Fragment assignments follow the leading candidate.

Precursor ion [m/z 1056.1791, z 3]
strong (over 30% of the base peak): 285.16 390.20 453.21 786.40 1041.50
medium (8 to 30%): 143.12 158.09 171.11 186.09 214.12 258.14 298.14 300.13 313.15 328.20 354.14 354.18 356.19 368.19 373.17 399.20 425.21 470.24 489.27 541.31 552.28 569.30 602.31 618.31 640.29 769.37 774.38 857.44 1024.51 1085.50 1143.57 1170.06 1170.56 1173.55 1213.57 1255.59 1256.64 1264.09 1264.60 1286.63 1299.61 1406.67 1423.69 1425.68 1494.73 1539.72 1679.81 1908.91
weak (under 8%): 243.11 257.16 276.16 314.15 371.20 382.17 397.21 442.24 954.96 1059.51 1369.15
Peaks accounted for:
| m/z | ion |
|---|---|
| 276.16 | y2 +EK |
| 390.20 | y3 +N |
| 489.27 | y4 +V |
| 618.31 | y5 +E |
| 786.40 | y7 +PA |
| 857.44 | y8 +A |
| 1059.51 | y9 +W[Oxidation] |
| 1173.55 | y10 +N |
| 1286.63 | y11 +L |
| 1423.69 | y12 +H |
| 1494.73 | y13 +A |
| 1679.81 | y15 +NA |
| 1908.91 | y17 +TQ |
| 954.96 | y17²⁺ |
| 1170.06 | y21²⁺ |
| 1213.57 | y22²⁺ +S |
| 1264.09 | y23²⁺ +T |
| 1299.61 | y24²⁺ +A |
| 171.11 | b2 +AV |
| 285.16 | b3 +N |
| 356.19 | b4 +A |
| 470.24 | b6 +GG |
| 569.30 | b7 +V |
| 258.14 | y2-H2O |
| 373.17 | y3-NH3 |
| 769.37 | y7-NH3 |
| 1041.50 | y9-H2O |
| 1406.67 | y12-NH3 |
| 774.38 | y14-H2O²⁺ |
| 1255.59 | y23-NH3²⁺ |
| 1369.15 | y26-NH3²⁺ |
| 1539.72 | y30-NH3²⁺ |
| 453.21 | b6-NH3 |
| 552.28 | b7-NH3 |
| 143.12 | a2 |
| 257.16 | a3 |
| 328.20 | a4 |
| 442.24 | a6 |
| 541.31 | a7 |
| 158.09 | internal NA-CO |
| 186.09 | internal NA |
| 214.12 | internal VN |
| 243.11 | internal QN |
| 298.14 | internal PAE |
| 300.13 | internal NAGG |
| 314.15 | internal QNA |
| 397.21 | internal PAEV |
| 640.29 | internal PAEVNE |
| 1170.56 | y21²⁺ 13C |
| 1264.60 | y23²⁺ 13C |
Rank 1: AVNAGGVATSGLEMTQNAAHLNW[Oxidation]APAEVNEK
Probability: 99%
Other contenders: n/a
Formula: C134H212N40O47S | Share of listed intensity explained: 86% | Neutral mass: 3165.515 Da

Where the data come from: The sample derives from Prevotella intermedia ATCC 25611 = DSM 20706. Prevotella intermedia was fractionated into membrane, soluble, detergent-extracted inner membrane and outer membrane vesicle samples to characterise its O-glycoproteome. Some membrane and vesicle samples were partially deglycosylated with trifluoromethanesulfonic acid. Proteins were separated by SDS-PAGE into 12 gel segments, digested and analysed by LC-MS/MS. The sample: strain: ATCC 25611. The protease here was trypsin. Spectrometer: Orbitrap Fusion Lumos.